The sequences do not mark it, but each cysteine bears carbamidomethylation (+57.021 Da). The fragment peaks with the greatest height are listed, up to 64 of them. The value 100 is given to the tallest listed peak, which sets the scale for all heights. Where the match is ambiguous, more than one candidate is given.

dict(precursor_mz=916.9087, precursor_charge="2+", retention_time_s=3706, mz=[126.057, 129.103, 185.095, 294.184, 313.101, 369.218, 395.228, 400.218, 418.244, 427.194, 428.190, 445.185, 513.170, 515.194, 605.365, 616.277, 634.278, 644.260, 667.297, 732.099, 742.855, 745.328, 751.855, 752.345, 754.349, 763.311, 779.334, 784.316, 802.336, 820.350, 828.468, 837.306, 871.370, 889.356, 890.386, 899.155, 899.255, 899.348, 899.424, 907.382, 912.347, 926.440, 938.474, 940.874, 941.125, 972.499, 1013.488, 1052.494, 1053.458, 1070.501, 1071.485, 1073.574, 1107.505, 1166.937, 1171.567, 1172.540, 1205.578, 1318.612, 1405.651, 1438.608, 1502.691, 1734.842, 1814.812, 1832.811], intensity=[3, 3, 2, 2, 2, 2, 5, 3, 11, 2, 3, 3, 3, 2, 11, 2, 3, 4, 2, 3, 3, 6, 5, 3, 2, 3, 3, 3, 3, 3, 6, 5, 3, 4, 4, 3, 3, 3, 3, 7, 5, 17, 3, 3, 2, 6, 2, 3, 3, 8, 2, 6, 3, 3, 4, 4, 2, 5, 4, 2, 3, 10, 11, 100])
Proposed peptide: GADSPSFTGSPGS[Phospho]PLTFK 99%
Calculated mass: 1831.8030 Da; Share of listed intensity explained: 63%; Backbone bonds with an ion: 9 of 17; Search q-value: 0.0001; Residues whose order the peaks leave open: G1-S4, F7-T8, P11-S13, P14-L15, F17-K18
Assigned peaks: y1-H2O = 129.10; y2 = 294.18; y3 = 395.23; y5 = 605.37; b7-H2O = 644.26; y14-H2O++ = 742.86; b8-H2O = 745.33; y14++ = 751.86; y6-H2O = 754.35; b8 = 763.31; b9-H2O = 802.34; b9 = 820.35; y8-H3PO4 = 828.47; b10-H2O = 889.36; b10 = 907.38; y8 = 926.44; y10-H3PO4 = 972.50; y9 = 1013.49; y10-H2O = 1052.49; y10-NH3 = 1053.46; y10 = 1070.50; y11-H3PO4 = 1073.57; y12 = 1318.61; y13 = 1405.65; b15 = 1438.61; y14 = 1502.69; parent = 1832.81

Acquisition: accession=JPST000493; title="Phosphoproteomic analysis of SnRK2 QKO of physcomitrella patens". Sample conditions: organism: Physcomitrella patens. Protein cleavage by trypsin. The mass spectrometer used for acquisition was TripleTOF 5600.